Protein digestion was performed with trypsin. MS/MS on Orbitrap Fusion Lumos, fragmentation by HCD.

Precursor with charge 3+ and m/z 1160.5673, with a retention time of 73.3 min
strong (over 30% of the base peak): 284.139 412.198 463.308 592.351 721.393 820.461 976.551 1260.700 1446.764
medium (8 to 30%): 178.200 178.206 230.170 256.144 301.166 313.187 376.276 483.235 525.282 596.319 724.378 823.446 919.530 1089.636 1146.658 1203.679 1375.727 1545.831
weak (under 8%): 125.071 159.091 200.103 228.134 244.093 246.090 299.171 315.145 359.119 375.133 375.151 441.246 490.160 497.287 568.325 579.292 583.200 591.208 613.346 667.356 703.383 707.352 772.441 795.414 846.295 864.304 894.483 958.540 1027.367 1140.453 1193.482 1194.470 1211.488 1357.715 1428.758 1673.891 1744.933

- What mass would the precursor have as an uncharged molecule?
  Evaluating 3 × (m/z − 1.00728) gives 3478.680 Da.

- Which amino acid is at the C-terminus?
  It is lysine (K).

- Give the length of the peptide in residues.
  Its length is 31 residues.

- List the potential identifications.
  MNEDTGTDYLAPWQLAQVADGGGIGVVEESK[TMT6plex] 0.99

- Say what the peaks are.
  376.28	y1
463.31	y2
592.35	y3
721.39	y4
820.46	y5
919.53	y6
976.55	y7
1089.64	y8
1146.66	y9
1203.68	y10
1260.70	y11
1375.73	y12
1446.76	y13
1545.83	y14
1673.89	y15
1744.93	y16
246.09	b2
375.13	b3
490.16	b4
591.21	b5
864.30	b8
1027.37	b9
1140.45	b10
1211.49	b11
703.38	y4-18
958.54	y7-18
1357.72	y12-18
1428.76	y13-18
846.30	b8-18
1193.48	b11-18
1194.47	b11-17
200.10	internal-AQ
228.13	internal-QV
244.09	internal-NE
256.14	internal-PW-28
284.14	internal-PW
299.17	internal-AQV
313.19	internal-QLA
315.15	internal-WQ
359.12	internal-NED
375.15	internal-DTGT
412.20	internal-PWQ
441.25	internal-QLAQ
483.24	internal-APWQ
525.28	internal-PWQL
596.32	internal-PWQLA
724.38	internal-PWQLAQ
159.09	imm. W
230.17	intact tag